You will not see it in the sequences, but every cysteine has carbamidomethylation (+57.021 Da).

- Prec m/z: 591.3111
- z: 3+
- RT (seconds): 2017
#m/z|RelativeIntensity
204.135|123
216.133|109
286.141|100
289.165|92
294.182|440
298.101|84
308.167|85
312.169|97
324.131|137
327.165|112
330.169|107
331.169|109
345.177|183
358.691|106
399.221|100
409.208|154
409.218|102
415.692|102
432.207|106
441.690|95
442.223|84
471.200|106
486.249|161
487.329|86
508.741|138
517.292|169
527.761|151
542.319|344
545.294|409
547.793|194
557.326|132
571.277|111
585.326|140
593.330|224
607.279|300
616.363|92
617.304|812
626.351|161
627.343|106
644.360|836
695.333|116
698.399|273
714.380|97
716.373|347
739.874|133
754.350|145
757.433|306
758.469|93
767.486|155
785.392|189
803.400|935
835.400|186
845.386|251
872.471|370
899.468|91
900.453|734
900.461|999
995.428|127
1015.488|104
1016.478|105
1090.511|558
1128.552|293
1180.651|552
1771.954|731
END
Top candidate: SKESLVLDPSVAHDFK - 99%
Precursor mass error: -2.1 ppm | Explained intensity: 53% | Cleavages seen: 12 of 15 | Protein match: Ribonuclease R (rnr, A0A0H3CAS2) | Position in protein: 178-193 | Organism: Caulobacter vibrioides | Precursor neutral mass: 1770.911 Da
Marked peaks: 216.133: b2, 294.182: y2, 324.131: internal AHD, 327.165: b3-H2O, 345.177: b3, 358.691: y6(2+), 409.208: y3, 432.207: b4, 442.223: y8-NH3(2+), 471.200: internal AHDF, 545.294: b5, 607.279: internal PSVAHD, 616.363: a6, 617.304: y5, 626.351: b6-H2O, 627.343: b6-NH3, 644.360: b6, 714.380: y13(2+), 716.373: y6, 739.874: b14(2+), 757.433: b7, 785.392: y7-H2O, 803.400: y7, 872.471: b8, 900.461: y8, 1015.488: y9, 1128.552: y10

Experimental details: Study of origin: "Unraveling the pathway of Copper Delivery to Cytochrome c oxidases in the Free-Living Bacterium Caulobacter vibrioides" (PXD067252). Species of origin: Caulobacter vibrioides NA1000. Protease used: trypsin. MS used: timsTOF Pro.